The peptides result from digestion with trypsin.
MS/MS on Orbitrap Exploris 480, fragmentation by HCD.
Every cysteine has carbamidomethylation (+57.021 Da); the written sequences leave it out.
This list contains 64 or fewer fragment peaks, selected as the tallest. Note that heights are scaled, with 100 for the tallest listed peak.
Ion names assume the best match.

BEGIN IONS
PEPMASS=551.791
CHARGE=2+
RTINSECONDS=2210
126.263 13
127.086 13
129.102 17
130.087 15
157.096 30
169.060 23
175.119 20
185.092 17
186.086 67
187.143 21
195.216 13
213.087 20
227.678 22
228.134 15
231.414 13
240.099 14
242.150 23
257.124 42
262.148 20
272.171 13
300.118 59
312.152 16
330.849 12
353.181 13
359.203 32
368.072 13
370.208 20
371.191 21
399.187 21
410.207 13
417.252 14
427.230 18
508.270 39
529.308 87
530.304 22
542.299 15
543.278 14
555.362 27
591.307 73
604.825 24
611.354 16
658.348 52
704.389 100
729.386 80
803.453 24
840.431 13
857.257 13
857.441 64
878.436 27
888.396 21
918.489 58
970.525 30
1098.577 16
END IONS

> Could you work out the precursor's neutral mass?
1101.567 Da, i.e. (m/z − 1.00728) × 2.

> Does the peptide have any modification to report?
No, none to report.

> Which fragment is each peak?
157.096 a2
175.119 y1
185.092 b2
262.148 y2
300.118 b3
312.152 internal PDV
371.191 a4
399.187 b4
508.270 y9++
543.278 precursor-NH3++
591.307 y5
704.389 y6
803.453 y7
918.489 y8

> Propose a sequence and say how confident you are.
SPDVLSLESR - very high
Likely interfering peptide: GQAAVQQLQAEGLSPR, charge 3, m/z 551.63; its peaks: b2 186.086, b3 257.124, y2 272.171, y3 359.203, b5 427.230, y5 529.308, y6 658.348, y7 729.386, y8 857.441, y9 970.525